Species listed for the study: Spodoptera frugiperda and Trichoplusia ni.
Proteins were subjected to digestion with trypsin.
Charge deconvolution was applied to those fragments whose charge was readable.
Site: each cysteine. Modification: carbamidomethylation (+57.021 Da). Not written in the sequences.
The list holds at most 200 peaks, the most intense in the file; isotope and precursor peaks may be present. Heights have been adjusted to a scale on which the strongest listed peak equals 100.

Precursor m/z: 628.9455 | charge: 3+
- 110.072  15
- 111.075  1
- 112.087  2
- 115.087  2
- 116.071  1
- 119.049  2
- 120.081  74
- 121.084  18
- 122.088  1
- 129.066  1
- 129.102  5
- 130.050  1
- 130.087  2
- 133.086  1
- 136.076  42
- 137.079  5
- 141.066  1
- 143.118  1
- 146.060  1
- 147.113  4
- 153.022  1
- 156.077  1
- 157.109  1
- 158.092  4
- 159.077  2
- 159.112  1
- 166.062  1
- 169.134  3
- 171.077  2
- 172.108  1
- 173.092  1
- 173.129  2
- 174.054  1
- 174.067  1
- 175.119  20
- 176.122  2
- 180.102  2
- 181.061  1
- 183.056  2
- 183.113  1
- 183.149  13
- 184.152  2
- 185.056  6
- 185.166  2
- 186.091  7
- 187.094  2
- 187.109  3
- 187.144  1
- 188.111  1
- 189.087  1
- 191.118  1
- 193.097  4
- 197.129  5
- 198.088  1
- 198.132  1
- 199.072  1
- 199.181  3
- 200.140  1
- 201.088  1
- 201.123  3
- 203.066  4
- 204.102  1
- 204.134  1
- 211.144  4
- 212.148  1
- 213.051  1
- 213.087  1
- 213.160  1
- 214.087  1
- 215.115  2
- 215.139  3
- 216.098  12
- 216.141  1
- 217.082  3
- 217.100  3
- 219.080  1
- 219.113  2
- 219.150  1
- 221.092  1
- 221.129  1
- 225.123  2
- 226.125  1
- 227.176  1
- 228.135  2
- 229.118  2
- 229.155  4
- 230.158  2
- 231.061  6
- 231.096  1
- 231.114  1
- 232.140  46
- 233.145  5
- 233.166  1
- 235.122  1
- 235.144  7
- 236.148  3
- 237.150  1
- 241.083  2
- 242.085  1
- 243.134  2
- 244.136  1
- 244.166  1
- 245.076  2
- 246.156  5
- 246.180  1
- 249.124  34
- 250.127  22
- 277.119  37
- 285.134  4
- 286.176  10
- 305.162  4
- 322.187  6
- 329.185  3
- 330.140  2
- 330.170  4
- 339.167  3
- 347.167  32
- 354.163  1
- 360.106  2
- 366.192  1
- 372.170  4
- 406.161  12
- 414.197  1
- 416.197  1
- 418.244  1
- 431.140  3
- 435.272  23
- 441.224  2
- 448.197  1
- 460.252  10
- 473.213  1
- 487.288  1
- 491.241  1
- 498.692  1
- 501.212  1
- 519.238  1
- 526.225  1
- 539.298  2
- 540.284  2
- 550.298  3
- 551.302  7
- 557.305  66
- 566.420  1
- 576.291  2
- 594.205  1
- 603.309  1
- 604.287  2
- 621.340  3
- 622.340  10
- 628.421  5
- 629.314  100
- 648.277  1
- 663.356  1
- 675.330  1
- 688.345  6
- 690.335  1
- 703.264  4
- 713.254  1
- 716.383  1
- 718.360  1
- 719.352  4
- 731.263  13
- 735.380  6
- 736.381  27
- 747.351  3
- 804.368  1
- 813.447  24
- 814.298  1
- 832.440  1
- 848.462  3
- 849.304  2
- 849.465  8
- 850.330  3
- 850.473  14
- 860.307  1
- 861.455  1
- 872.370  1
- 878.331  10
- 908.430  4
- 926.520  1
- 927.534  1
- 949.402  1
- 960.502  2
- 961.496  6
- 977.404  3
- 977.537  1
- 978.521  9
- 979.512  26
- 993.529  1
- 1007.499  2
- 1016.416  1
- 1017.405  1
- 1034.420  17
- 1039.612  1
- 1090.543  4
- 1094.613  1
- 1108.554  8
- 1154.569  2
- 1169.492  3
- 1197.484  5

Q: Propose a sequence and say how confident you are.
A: DDEAYHFVGYMPIDGR
Certainty: 0.99
Other possibilities: n/a

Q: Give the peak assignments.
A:
- 110.072: Imm-H
- 111.075: Imm-H isotope
- 112.087: Imm-R-NH3
- 120.081: Imm-F
- 121.084: Imm-F isotope
- 122.088: Imm-F 2nd isotope
- 136.076: Imm-Y
- 137.079: Imm-Y isotope
- 157.109: y1-H2O
- 158.092: y1-NH3
- 173.092: internal EA-CO
- 175.119: y1
- 176.122: y1 isotope
- 183.149: internal PI-CO
- 184.152: internal PI-CO isotope
- 193.097: internal GY-CO
- 201.088: internal EA
- 201.123: internal ID-CO
- 203.066: a2
- 211.144: internal PI
- 212.148: internal PI isotope
- 213.051: b2-H2O
- 215.115: y2-NH3
- 217.082: internal DE-CO
- 221.092: internal GY
- 229.118: internal ID
- 231.061: b2
- 232.140: y2
- 233.145: y2 isotope
- 245.076: internal DE
- 285.134: internal HF
- 330.140: y3-NH3
- 347.167: y3
- 360.106: b3
- 372.170: internal AYH
- 431.140: b4
- 441.224: internal HFVG
- 448.197: internal YHF
- 460.252: y4
- 501.212: internal EAYH
- 519.238: internal AYHF
- 539.298: y5-H2O
- 557.305: y5
- 594.205: b5
- 688.345: y6
- 703.264: a6
- 713.254: b6-H2O
- 731.263: b6
- 878.331: b7
- 908.430: y8
- 949.402: a8
- 977.404: b8
- 1007.499: y9
- 1016.416: b9-H2O
- 1034.420: b9
- 1154.569: y10
- 1169.492: a10
- 1197.484: b10

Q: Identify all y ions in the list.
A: y1, y2, y3, y4, y5, y6, y8, y9 and y10.

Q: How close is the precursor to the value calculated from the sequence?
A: The deviation from the calculated m/z of 628.9456 is -0.1 ppm.

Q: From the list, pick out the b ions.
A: b2, b3, b4, b5, b6, b7, b8, b9 and b10.